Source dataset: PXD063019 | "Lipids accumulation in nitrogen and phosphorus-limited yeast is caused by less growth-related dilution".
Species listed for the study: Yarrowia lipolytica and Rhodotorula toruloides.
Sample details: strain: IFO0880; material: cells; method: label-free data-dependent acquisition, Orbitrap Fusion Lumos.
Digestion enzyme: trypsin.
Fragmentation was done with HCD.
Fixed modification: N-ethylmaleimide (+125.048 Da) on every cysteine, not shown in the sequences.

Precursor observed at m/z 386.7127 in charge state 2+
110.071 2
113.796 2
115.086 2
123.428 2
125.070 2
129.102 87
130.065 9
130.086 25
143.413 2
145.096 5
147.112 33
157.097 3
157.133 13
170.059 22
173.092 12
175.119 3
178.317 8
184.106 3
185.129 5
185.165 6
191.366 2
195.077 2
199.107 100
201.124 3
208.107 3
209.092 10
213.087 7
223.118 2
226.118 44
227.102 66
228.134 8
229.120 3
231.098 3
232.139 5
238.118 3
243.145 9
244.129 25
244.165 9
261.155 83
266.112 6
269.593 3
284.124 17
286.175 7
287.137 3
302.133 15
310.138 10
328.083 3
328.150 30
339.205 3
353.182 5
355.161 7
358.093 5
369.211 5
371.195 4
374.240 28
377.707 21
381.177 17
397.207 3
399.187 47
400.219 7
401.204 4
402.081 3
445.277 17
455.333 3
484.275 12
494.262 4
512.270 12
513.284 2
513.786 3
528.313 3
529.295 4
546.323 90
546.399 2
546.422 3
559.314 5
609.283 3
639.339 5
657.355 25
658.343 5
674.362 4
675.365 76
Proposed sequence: PETAINK
How sure: 99%
Monoisotopic mass: 771.4127 Da
Error: -2.4 ppm
Share of listed intensity explained: 81%
Bonds covered: 6 of 6
Cleavage: one end was not made by the enzyme
Peak annotations:
- y1, 147.112
- y2, 261.155
- y3, 374.240
- y4, 445.277
- y5, 546.323
- y6, 675.365
- b2, 227.102
- b3, 328.150
- b4, 399.187
- b5, 512.270
- y1-H2O, 129.102
- y1-NH3, 130.086
- y2-H2O, 243.145
- y2-NH3, 244.129
- y5-H2O, 528.313
- y5-NH3, 529.295
- y6-H2O, 657.355
- y6-NH3, 658.343
- b2-H2O, 209.092
- b3-H2O, 310.138
- b4-H2O, 381.177
- b5-H2O, 494.262
- b6-NH3, 609.283
- a2, 199.107
- a4, 371.195
- a5, 484.275
- prec-H2O++, 377.707
- internal TA-CO, 145.096
- internal AI-CO, 157.133
- internal TA, 173.092
- internal AI, 185.129
- internal ET-H2O, 213.087
- internal IN, 228.134
- internal ET, 231.098
- internal ETA-H2O, 284.124
- internal TAI, 286.175
- internal ETA, 302.133
- internal TAIN, 400.219